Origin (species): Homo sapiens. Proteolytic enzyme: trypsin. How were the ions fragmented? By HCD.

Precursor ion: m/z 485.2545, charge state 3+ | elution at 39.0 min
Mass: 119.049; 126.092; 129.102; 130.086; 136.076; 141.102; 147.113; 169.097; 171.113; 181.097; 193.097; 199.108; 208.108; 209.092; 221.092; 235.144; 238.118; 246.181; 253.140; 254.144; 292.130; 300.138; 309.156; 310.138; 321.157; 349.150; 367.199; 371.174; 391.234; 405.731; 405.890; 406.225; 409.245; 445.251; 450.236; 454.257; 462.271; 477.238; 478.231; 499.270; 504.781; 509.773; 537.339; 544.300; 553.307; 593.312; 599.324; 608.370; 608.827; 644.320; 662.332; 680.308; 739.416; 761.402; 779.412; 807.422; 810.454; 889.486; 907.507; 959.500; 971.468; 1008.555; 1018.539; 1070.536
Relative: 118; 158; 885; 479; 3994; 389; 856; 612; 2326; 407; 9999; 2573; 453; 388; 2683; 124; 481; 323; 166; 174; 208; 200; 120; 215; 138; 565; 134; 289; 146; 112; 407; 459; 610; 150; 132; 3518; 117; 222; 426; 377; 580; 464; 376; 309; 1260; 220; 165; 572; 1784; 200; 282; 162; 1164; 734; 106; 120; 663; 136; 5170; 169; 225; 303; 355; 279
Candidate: GYQPTPAMAKYVK
Assignment confidence: very strong, 99%
Chemical formula: C67H104N16O18S
Calculated monoisotopic mass: 1452.7435 Da
Precursor error: -1.3 ppm
Matched intensity: 84%
Taxon: Homo sapiens
Assignments:
| m/z | ion |
|---|---|
| 193.097 | a2 |
| 907.507 | y8 |
| 136.076 | imm Y |
| 454.257 | y8^2 |
| 221.092 | b2 |
| 199.108 | internal-PT |
| 171.113 | internal-PT-CO |
| 608.827 | y11-NH3^2 |
| 553.307 | y10^2 |
| 739.416 | y6 |
| 129.102 | y1-H2O |
| 147.113 | y1 |
| 810.454 | y7 |
| 169.097 | internal-PA |
| 409.245 | y3 |
| 504.781 | y9^2 |
| 349.150 | b3 |
| 130.086 | y1-NH3 |
| 181.097 | internal-PT-H2O |
| 141.102 | internal-PA-CO |
| 499.270 | internal-PAMAK |
| 537.339 | y4 |
| 246.181 | y2 |
| 544.300 | y10-H2O^2 |
| 1008.555 | y9 |
| 371.174 | internal-PAMA |
| 662.332 | internal-PAMAKY |
| 292.130 | internal-YQ |
| 300.138 | internal-PAM |
| 391.234 | y3-H2O |
| 321.157 | a3 |
| 367.199 | internal-PTPA |
| 462.271 | internal-AKYV |
| 405.731 | y7^2 |